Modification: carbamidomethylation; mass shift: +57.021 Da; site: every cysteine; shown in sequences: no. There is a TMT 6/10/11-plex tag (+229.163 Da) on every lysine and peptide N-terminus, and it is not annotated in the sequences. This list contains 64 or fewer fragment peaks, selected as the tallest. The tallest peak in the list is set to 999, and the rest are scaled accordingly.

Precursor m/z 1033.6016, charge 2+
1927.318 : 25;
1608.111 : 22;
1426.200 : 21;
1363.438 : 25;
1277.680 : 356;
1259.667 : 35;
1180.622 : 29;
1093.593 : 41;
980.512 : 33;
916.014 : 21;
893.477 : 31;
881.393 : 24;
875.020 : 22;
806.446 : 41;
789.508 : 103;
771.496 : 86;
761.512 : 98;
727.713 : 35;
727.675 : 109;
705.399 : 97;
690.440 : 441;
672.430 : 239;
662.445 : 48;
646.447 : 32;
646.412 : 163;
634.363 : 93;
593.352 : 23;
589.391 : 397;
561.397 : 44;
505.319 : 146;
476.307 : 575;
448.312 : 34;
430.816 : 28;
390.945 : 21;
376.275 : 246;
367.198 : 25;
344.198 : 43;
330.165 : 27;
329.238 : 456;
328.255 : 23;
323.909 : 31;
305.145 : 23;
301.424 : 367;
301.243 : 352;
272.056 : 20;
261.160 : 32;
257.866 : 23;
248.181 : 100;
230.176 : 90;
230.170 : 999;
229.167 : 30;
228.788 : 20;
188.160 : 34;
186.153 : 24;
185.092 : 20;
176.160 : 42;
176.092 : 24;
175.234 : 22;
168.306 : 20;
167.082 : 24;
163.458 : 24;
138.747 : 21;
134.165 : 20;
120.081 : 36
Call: VFLTVPSLSSTAEEK [90%]
Modifications: only the fixed ones
Calculated mass: 2065.1713 Da
Error: +8.4 ppm
Intensity explained: 76%
Bonds covered: 14 of 14
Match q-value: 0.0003
Species: Mus musculus
Neutral mass: 2065.189 Da
Annotation:
1927.318 : 25 <unassigned>;
1608.111 : 22 <unassigned>;
1426.200 : 21 <unassigned>;
1363.438 : 25 <unassigned>;
1277.680 : 356 <y10>;
1259.667 : 35 <y10-H2O>;
1180.622 : 29 <y9>;
1093.593 : 41 <y8>;
980.512 : 33 <y7>;
916.014 : 21 <unassigned>;
893.477 : 31 <y6>;
881.393 : 24 <unassigned>;
875.020 : 22 <unassigned>;
806.446 : 41 <y5>;
789.508 : 103 <b5>;
771.496 : 86 <b5-H2O>;
761.512 : 98 <a5>;
727.713 : 35 <unassigned>;
727.675 : 109 <unassigned>;
705.399 : 97 <y4>;
690.440 : 441 <b4>;
672.430 : 239 <b4-H2O>;
662.445 : 48 <a4>;
646.447 : 32 <unassigned>;
646.412 : 163 <unassigned>;
634.363 : 93 <y3>;
593.352 : 23 <unassigned>;
589.391 : 397 <b3>;
561.397 : 44 <a3>;
505.319 : 146 <y2>;
476.307 : 575 <b2>;
448.312 : 34 <a2>;
430.816 : 28 <unassigned>;
390.945 : 21 <unassigned>;
376.275 : 246 <y1>;
367.198 : 25 <unassigned>;
344.198 : 43 <unassigned>;
330.165 : 27 <unassigned>;
329.238 : 456 <b1>;
328.255 : 23 <unassigned>;
323.909 : 31 <unassigned>;
305.145 : 23 <unassigned>;
301.424 : 367 <unassigned>;
301.243 : 352 <a1>;
272.056 : 20 <unassigned>;
261.160 : 32 <internal-FL>;
257.866 : 23 <unassigned>;
248.181 : 100 <unassigned>;
230.176 : 90 <unassigned>;
230.170 : 999 <intact tag>;
229.167 : 30 <unassigned>;
228.788 : 20 <unassigned>;
188.160 : 34 <unassigned>;
186.153 : 24 <unassigned>;
185.092 : 20 <internal-PS>;
176.160 : 42 <unassigned>;
176.092 : 24 <unassigned>;
175.234 : 22 <unassigned>;
168.306 : 20 <unassigned>;
167.082 : 24 <internal-PS-H2O>;
163.458 : 24 <unassigned>;
138.747 : 21 <unassigned>;
134.165 : 20 <unassigned>;
120.081 : 36 <Imm-F>

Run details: Organism: Mus musculus. The sample: run type: fraction series; material: hippocampus; time: 12 months of age; extract: RIPA-insoluble fraction (8 M urea, 2% SDS); tmt mix: wild type and N40K transgenic; fraction: 34. enzyme=trypsin. MS/MS on Q Exactive HF, fragmentation by HCD.